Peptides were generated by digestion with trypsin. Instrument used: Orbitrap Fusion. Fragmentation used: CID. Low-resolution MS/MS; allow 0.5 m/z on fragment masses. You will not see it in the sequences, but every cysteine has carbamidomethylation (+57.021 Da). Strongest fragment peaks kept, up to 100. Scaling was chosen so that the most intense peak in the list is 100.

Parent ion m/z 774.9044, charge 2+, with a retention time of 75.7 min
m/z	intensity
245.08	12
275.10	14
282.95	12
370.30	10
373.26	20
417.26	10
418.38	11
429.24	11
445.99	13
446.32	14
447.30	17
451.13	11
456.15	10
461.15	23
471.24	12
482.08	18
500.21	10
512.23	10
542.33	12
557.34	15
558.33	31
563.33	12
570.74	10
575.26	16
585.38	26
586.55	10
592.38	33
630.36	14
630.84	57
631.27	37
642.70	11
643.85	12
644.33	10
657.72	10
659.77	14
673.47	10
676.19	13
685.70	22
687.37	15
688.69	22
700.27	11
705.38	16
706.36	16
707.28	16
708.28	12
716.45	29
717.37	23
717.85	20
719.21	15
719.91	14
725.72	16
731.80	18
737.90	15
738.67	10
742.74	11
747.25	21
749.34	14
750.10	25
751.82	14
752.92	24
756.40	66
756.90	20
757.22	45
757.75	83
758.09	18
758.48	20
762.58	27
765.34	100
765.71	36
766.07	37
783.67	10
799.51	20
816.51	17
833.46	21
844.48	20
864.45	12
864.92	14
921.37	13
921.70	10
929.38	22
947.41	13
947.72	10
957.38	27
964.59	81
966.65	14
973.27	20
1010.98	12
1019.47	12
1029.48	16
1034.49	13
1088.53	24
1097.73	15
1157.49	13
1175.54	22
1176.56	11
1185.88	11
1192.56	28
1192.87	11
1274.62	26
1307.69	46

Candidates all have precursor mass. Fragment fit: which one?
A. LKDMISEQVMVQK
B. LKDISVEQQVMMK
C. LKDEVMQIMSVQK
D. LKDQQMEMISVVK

The answer is C.

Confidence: 0.99
Peak assignments:
- 275.10: y2 +QK
- 461.15: y4 +SV
- 592.38: y5 +M
- 705.38: y6 +I
- 833.46: y7 +Q
- 964.59: y8 +M
- 1192.56: y10 +EV
- 1307.69: y11 +D
- 585.38: b5
- 716.45: b6 +M
- 844.48: b7 +Q
- 957.38: b8 +I
- 1088.53: b9 +M
- 1175.54: b10 +S
- 1274.62: b11 +V
- 575.26: y5-NH3
- 1157.49: b10-H2O
- 557.34: a5
- 766.07: precursor-H2O++
- 586.55: b5 iso1
- 1176.56: b10 iso1